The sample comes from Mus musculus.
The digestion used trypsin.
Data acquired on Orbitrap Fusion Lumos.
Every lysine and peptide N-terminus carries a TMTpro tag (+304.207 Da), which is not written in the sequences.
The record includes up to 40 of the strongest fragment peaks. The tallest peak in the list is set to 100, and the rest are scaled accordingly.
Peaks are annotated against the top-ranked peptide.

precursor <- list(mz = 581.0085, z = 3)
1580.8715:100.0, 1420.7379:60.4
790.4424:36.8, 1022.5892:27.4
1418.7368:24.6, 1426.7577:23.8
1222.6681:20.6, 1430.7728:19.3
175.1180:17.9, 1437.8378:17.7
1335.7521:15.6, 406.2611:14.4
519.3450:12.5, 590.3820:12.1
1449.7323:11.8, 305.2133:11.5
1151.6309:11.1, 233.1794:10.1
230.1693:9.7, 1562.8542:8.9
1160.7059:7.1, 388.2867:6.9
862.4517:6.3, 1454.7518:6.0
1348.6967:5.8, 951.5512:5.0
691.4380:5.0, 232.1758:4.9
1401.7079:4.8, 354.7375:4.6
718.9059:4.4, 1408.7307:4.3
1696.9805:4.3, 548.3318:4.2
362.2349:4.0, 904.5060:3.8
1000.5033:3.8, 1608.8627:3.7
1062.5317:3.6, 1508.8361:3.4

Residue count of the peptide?
It has 10 residues.

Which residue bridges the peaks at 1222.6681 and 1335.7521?
The observed gap, 113.0840, agrees with the residue mass of leucine or isoleucine (L/I), 113.0841.

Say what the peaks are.
* 1022.5892 = y6+
* 1222.6681 = y8+
* 175.1180 = y1+
* 1335.7521 = y9+
* 406.2611 = b1+
* 519.3450 = b2+
* 590.3820 = b3+
* 305.2133 = cleaved tag
* 1151.6309 = y7+
* 951.5512 = y5+
* 691.4380 = y3-NH3+
* 354.7375 = y3++
* 904.5060 = b6+

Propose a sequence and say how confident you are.
TIAEANEKTR
Match confidence: firm